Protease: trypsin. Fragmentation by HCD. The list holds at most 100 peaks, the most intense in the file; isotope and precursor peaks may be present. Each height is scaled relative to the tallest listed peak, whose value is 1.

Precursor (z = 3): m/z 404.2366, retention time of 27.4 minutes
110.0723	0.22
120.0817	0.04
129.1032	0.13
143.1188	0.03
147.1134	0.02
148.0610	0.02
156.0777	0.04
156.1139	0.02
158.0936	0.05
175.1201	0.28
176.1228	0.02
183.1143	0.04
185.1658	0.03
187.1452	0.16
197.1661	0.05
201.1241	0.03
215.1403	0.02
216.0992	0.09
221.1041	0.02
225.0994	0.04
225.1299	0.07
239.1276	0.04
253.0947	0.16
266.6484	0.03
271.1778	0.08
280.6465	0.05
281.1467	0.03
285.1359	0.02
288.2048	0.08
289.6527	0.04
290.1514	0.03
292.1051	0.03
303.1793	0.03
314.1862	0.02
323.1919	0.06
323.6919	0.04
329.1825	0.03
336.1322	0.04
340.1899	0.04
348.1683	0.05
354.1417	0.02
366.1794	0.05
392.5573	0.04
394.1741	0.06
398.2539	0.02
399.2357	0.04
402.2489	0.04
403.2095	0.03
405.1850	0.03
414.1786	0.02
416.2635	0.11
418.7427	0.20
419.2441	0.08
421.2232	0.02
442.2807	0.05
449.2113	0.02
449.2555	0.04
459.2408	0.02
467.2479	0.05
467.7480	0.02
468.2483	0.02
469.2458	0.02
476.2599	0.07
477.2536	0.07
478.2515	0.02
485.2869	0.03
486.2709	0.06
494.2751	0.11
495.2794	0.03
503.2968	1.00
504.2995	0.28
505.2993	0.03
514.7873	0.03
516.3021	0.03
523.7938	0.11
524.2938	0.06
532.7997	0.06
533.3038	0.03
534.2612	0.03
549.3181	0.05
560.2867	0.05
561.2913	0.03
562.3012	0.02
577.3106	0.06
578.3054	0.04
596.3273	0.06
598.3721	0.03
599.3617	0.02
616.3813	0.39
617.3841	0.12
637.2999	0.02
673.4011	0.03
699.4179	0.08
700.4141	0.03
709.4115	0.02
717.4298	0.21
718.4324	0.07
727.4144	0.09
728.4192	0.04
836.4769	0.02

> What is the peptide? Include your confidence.
- KLDHTLSQIR | high

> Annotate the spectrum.
110.07 [imm(H)], 158.09 [y(1)-NH3], 175.12 [y(1)], 176.12 [y(1) 13C], 183.11 [LS-H2O internal], 187.15 [TL-CO internal], 201.12 [LS internal], 215.14 [TL internal], 216.10 [SQ internal], 225.10 [DH-CO internal], 239.13 [b(4)-NH3++], 253.09 [DH internal], 271.18 [y(2)-NH3], 288.20 [y(2)], 289.65 [b(5)-NH3++], 290.15 [b(5)-NH3++ 13C], 329.18 [LSQ internal], 336.13 [DHT-H2O internal], 340.19 [b(3)-NH3], 354.14 [DHT internal], 366.18 [LDH internal], 398.25 [y(3)-H2O], 399.24 [y(3)-NH3], 416.26 [y(3)], 418.74 [y(7)-H2O++], 419.24 [y(7)-H2O++ 13C], 476.26 [b(4)-H2O], 477.25 [b(4)-NH3], 485.29 [y(4)-H2O], 486.27 [y(4)-NH3], 494.28 [b(4)], 495.28 [b(4) 13C], 503.30 [y(4)], 504.30 [y(4) 13C], 505.30 [y(4) 13C2], 532.80 [y(9)-H2O++], 533.30 [y(9)-H2O++ 13C], 577.31 [b(5)-H2O], 598.37 [y(5)-H2O], 616.38 [y(5)], 617.38 [y(5) 13C], 699.42 [y(6)-H2O], 717.43 [y(6)], 718.43 [y(6) 13C], 836.48 [y(7)-H2O]

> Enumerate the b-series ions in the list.
b4.

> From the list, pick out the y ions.
y1, y2, y3, y4, y5 and y6.

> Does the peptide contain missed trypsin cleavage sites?
Total missed: 1 (after K1).

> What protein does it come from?
Protein NPAT (NPAT, Q14207), residues 88 to 97.